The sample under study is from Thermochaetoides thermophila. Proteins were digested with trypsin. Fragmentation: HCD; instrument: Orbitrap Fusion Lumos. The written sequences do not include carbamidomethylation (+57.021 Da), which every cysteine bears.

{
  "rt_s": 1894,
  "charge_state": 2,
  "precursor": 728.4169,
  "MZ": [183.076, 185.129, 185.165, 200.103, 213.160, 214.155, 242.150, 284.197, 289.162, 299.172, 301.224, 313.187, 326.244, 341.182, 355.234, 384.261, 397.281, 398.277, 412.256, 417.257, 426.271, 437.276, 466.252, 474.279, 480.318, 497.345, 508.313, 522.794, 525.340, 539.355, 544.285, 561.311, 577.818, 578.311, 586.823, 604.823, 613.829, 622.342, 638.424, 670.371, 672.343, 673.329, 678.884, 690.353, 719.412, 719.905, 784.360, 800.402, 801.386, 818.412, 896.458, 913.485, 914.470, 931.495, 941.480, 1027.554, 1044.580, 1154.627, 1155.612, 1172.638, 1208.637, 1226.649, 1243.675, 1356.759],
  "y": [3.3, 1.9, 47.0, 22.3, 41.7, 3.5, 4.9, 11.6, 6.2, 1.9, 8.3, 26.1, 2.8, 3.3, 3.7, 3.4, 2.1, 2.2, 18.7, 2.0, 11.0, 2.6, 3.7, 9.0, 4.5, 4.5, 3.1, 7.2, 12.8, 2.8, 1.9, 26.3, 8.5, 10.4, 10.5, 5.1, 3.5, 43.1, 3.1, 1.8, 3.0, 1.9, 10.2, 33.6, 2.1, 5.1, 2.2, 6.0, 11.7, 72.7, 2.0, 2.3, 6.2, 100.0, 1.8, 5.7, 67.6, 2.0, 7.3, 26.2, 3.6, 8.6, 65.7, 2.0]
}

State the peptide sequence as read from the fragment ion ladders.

The precursor ion (m/z 728.4169, charge 2+) has a neutral mass of 1454.819 Da.

Reading from the C-terminal end, the y series starts at water plus a proton (19.018):
y2 289.162: +270.144 = possibly N + R
y3 417.257: +128.095 = K
y4 474.279: +57.022 = G
y5 561.311: +87.032 = S
y6 690.353: +129.042 = E
y7 818.412: +128.059 = Q
y8 931.495: +113.083 = L/I
y9 1044.580: +113.085 = L/I
y10 1172.638: +128.058 = Q
y11 1243.675: +71.037 = A
y12 1356.759: +113.084 = L/I
Subtract the last y ion from the whole peptide (MH+): 99.07 = V

b series | from N-terminus | start H+ (1.007):
b2 213.160: +212.153 = possibly L/I + V
b3 284.197: +71.037 = A
b4 412.256: +128.059 = Q
b5 525.340: +113.084 = L/I
b6 638.424: +113.084 = L/I

From these steps alone: VLAQLLQESGK[270.144 Da]. Leu and Ile weigh the same, so both are written L.

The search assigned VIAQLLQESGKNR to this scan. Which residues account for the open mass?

Gap 270.144 -> NR (270.144)
Total: 1454.821 Da calculated, 1454.819 Da from the precursor.

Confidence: 0.99
What each peak is:
internal IA	185.129
a2	185.165
internal AQ	200.103
b2	213.160
internal QL-CO	214.155
internal QL	242.150
b3	284.197
y2	289.162
internal IAQ	313.187
internal QLL	355.234
a4	384.261
b4	412.256
y3	417.257
internal IAQL	426.271
y8(2+)	466.252
y4	474.279
a5	497.345
b5-NH3	508.313
y9(2+)	522.794
b5	525.340
y5-NH3	544.285
y5	561.311
y10-H2O(2+)	577.818
y10-NH3(2+)	578.311
y10(2+)	586.823
y11-NH3(2+)	613.829
y11(2+)	622.342
b6	638.424
y12-NH3(2+)	670.371
y6-H2O	672.343
y6-NH3	673.329
y12(2+)	678.884
y6	690.353
precursor-H2O(2+)	719.412
precursor-NH3(2+)	719.905
y7-H2O	800.402
y7-NH3	801.386
y7	818.412
y8-H2O	913.485
y8-NH3	914.470
y8	931.495
y9-NH3	1027.554
y9	1044.580
y10-H2O	1154.627
y10-NH3	1155.612
y10	1172.638
y11-NH3	1226.649
y11	1243.675
y12	1356.759